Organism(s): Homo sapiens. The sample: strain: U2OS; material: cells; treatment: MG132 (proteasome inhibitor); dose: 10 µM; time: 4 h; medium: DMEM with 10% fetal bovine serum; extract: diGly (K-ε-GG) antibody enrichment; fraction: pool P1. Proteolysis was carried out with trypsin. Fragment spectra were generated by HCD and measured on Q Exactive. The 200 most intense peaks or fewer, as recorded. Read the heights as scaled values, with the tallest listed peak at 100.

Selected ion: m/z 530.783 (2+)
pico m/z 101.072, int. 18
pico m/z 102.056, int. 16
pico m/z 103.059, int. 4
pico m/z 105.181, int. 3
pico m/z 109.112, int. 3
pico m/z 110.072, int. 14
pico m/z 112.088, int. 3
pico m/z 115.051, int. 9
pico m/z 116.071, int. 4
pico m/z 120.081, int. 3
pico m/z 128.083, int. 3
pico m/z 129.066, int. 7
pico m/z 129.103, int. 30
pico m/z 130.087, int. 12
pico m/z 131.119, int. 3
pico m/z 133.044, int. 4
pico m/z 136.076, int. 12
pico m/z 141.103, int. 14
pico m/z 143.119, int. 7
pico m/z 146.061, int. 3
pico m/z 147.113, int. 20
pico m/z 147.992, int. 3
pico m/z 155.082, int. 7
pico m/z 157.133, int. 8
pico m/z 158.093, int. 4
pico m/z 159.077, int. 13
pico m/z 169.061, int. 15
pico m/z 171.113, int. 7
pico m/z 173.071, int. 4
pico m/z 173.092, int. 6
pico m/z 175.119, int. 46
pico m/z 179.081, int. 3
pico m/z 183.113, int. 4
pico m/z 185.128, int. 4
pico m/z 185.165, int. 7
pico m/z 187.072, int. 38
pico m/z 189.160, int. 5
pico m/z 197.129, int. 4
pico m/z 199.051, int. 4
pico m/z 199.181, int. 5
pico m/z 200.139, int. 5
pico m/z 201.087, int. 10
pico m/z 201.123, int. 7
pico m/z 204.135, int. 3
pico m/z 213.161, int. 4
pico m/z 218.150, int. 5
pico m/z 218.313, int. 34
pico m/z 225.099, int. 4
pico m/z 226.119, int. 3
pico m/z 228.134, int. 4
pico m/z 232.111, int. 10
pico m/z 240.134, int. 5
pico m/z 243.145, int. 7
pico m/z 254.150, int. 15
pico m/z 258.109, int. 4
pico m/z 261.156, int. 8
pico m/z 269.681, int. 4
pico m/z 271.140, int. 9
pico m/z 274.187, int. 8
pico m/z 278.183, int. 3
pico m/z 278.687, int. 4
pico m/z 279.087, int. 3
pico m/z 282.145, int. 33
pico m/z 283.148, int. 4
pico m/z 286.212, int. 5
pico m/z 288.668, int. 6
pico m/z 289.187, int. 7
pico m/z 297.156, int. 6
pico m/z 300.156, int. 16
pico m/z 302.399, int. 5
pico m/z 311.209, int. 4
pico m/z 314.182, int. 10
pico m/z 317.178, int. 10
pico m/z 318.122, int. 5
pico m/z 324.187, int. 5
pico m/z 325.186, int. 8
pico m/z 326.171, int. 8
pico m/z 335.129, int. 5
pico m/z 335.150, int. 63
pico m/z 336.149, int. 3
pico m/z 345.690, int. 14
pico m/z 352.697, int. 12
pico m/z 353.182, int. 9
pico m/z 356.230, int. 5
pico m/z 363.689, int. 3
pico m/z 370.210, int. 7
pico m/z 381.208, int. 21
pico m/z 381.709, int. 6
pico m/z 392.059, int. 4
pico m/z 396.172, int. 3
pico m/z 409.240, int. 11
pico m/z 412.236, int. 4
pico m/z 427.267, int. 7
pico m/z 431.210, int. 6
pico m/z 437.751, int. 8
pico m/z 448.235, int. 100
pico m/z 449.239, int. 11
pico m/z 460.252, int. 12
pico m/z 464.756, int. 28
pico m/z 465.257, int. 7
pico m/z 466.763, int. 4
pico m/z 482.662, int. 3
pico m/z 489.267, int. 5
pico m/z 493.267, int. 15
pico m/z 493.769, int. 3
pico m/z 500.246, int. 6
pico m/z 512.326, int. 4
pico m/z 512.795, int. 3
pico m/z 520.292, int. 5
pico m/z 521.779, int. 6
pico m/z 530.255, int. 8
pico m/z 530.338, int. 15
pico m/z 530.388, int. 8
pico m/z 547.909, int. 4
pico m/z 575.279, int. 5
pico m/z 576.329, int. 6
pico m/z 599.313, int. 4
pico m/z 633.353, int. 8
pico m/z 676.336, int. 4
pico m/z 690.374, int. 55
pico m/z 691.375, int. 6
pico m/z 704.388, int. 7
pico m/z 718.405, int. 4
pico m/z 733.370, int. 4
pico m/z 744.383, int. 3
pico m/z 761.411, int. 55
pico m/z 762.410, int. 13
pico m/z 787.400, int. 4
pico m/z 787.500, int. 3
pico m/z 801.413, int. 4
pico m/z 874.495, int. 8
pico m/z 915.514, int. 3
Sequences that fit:
1) EGLAK[GG]IC[Carbamidomethyl]R: firm
Mods: a diglycine remnant of ubiquitin on K5 and carbamidomethylation on C7; Share of listed intensity explained: 48%; Backbone bonds with an ion: 6 of 7; Precursor neutral mass: 1059.551 Da; Residues whose order the peaks leave open: E1-G2
Fragment annotation: 102.056 = a1, 103.059 = a1 M+1, 112.088 = imm R-NH3, 133.044 = imm C(cam), 143.119 = GL-CO internal, 157.133 = LA-CO internal, 158.093 = y1-NH3, 159.077 = a2, 169.061 = b2-H2O, 171.113 = GL internal, 175.119 = y1, 185.128 = LA internal, 187.072 = b2, 282.145 = b3-H2O, 283.148 = b3-H2O M+1, 300.156 = b3, 314.182 = AK[GG] internal, 318.122 = y2-NH3, 335.150 = y2, 345.690 = y4++, 353.182 = b4-H2O, 356.230 = K[GG]I internal, 381.208 = y5++, 381.709 = y5++ M+1, 427.267 = LAK[GG] internal, 431.210 = y3-NH3, 437.751 = y6++, 448.235 = y3, 449.239 = y3 M+1, 521.779 = parent-H2O++, 690.374 = y4, 691.375 = y4 M+1, 744.383 = y5-NH3, 761.411 = y5, 762.410 = y5 M+1, 874.495 = y6